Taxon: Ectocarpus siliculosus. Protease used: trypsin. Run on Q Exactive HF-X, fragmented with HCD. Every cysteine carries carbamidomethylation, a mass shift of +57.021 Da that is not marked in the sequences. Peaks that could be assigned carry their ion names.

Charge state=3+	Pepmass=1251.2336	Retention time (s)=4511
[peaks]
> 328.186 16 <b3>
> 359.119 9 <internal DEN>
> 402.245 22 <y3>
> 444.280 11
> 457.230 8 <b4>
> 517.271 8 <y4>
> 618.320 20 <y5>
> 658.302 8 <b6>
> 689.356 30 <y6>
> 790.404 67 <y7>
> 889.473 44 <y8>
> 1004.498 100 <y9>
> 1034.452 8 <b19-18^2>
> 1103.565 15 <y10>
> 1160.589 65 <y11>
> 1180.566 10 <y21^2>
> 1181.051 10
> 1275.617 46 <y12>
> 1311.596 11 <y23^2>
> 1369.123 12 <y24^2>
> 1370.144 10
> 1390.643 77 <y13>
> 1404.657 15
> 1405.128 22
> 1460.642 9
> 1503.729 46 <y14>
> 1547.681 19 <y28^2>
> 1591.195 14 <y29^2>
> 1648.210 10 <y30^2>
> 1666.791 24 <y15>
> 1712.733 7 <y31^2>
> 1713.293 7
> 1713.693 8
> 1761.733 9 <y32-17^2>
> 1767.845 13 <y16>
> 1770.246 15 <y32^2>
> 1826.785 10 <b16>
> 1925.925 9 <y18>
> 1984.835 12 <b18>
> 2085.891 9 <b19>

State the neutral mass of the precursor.
Subtract 1.00728 from the m/z and multiply the result by 3: 3750.679 Da.

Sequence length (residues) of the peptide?
34 residues.

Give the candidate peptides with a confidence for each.
LVDENSGTQADFDRYDSATYLDDGVDVTATDNLR
Reliability: 99%
Also possible: none found

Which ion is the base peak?
For m/z 1004.498, the assignment is y9: the last 9 residues (DVTATDNLR), charge 1+.

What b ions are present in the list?
b3, b4, b6, b16, b18 and b19.

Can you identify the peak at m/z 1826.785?
Identity of m/z 1826.785: b16 - the first 16 residues (LVDENSGTQADFDRYD), charge 1+.

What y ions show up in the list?
y3, y4, y5, y6, y7, y8, y9, y10, y11, y12, y13, y14, y15, y16, y18, y21, y23, y24, y28, y29, y30, y31 and y32.